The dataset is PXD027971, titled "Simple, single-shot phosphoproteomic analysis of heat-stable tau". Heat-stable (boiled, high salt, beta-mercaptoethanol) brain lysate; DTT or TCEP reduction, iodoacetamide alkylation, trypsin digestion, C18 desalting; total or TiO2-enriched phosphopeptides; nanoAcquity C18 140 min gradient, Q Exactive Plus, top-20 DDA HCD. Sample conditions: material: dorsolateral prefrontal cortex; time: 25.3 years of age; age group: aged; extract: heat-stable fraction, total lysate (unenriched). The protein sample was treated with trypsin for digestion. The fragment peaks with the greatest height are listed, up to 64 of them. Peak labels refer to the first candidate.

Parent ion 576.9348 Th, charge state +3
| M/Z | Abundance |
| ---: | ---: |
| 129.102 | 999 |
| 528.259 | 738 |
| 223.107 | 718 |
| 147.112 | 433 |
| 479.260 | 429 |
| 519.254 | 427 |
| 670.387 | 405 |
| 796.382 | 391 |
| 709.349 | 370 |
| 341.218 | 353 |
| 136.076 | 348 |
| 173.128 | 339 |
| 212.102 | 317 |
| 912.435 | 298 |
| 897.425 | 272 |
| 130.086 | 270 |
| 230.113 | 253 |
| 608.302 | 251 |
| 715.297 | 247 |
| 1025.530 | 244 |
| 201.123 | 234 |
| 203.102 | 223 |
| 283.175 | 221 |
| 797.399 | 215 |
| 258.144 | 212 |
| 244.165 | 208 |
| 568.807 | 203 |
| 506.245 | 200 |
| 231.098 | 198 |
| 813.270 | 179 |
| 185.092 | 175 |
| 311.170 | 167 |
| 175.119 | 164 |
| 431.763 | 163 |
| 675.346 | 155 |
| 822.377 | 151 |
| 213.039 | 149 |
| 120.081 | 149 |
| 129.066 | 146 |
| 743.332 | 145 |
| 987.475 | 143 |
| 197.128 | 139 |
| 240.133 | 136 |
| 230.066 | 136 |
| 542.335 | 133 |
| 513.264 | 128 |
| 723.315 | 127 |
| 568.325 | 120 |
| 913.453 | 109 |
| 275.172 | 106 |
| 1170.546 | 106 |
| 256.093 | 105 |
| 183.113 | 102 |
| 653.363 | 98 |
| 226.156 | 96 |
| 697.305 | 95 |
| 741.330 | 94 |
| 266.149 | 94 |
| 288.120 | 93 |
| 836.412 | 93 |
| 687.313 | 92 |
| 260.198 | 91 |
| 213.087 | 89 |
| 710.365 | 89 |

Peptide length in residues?
Number of residues: 17.

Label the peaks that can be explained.
147.112 -> y(1) +K, 275.172 -> y(2) +Q, 479.260 -> y(4) +GF, 240.133 -> y(4) 2+, 608.302 -> y(5) +E, 709.349 -> y(6) +T, 796.382 -> y(7) +S, 897.425 -> y(8) +T, 129.066 -> b(2) +GA, 230.113 -> b(3) +T, 129.102 -> y(1)-H2O, 130.086 -> y(1)-NH3, 258.144 -> y(2)-NH3, 212.102 -> b(3)-H2O, 311.170 -> b(4)-H2O, 288.120 -> int. TEG, 120.081 -> imm. F

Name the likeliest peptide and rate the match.
GATVTEGSETSTEGFQK 99%